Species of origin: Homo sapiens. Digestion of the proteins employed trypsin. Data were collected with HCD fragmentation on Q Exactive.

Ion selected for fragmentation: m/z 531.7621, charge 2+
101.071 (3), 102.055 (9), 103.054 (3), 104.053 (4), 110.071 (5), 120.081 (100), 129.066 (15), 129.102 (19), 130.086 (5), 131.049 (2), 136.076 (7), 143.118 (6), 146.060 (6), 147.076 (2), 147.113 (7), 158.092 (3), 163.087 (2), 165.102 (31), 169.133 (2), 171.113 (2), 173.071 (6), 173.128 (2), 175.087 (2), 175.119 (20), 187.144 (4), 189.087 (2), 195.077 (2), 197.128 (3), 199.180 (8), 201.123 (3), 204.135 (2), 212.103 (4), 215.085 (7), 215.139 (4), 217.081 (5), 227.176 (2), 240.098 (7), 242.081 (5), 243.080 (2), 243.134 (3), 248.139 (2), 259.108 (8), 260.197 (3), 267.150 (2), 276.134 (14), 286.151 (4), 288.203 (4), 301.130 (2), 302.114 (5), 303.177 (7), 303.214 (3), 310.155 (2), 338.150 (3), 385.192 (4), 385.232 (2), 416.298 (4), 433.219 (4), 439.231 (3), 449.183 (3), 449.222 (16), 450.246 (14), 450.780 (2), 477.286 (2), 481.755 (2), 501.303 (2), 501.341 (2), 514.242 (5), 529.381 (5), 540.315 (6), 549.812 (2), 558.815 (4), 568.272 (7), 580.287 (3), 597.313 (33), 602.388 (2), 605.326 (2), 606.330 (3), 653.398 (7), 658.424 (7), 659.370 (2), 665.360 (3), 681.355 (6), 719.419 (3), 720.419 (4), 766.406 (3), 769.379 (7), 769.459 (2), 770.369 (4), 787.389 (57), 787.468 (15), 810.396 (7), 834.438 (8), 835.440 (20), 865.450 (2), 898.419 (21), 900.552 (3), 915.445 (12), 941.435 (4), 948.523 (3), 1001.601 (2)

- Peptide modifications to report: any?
  Yes (oxidation to kynurenine on W3).

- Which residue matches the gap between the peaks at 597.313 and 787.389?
  The spacing of 190.076 matches tryptophan (W) with oxidation to kynurenine, whose residue mass is 190.074.

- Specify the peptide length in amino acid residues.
  Residue count: 7.

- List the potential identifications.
  - FQW(+3.99)FFQR 90%

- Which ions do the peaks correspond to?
  101.071 is imm(Q) | 120.081 is imm(F) | 158.092 is y1-17 | 175.119 is y1 | 248.139 is a2 | 259.108 is b2-17 | 276.134 is b2 | 286.151 is y2-17 | 303.177 is y2 | 310.155 is internal W(+3.99)F-28 | 338.150 is internal W(+3.99)F | 433.219 is y3-17 | 449.183 is b3-17 | 450.246 is y3 | 580.287 is y4-17 | 597.313 is y4 | 770.369 is y5-17 | 787.389 is y5 | 898.419 is y6-17 | 915.445 is y6

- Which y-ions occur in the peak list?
  y1, y2, y3, y4, y5 and y6.